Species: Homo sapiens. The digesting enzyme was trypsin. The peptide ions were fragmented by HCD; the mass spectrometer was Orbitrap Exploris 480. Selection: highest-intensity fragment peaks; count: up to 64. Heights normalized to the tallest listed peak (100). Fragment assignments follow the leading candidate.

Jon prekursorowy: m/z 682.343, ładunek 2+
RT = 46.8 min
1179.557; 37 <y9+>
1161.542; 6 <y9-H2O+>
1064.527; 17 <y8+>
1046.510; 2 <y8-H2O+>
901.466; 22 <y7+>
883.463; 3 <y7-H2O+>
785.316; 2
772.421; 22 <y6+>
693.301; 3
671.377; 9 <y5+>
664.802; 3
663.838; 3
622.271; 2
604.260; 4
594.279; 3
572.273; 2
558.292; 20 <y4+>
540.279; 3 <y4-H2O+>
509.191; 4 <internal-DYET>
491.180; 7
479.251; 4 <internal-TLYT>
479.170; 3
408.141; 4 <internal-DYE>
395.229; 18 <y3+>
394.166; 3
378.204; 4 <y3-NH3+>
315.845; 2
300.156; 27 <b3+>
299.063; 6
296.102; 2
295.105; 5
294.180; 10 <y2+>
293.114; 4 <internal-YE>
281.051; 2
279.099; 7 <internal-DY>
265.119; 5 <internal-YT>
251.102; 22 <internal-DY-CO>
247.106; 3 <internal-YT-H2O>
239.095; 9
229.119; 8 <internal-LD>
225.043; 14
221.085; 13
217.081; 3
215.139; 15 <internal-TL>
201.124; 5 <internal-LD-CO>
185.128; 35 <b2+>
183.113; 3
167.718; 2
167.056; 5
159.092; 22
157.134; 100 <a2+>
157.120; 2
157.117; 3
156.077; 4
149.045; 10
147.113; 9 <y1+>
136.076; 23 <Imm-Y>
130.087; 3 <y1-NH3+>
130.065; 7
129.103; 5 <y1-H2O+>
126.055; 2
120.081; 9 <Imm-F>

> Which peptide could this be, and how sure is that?
#1 ALDYETLYTFK - 99%

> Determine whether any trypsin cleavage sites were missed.
Missed cleavages: none.

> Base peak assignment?
For m/z 157.134, the assignment is a2+: the first 2 residues (AL), charge 1+, minus CO.

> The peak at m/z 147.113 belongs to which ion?
The signal at m/z 147.113 is annotated y1+: the last residue (K), charge 1+.

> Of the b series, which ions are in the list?
b2 and b3.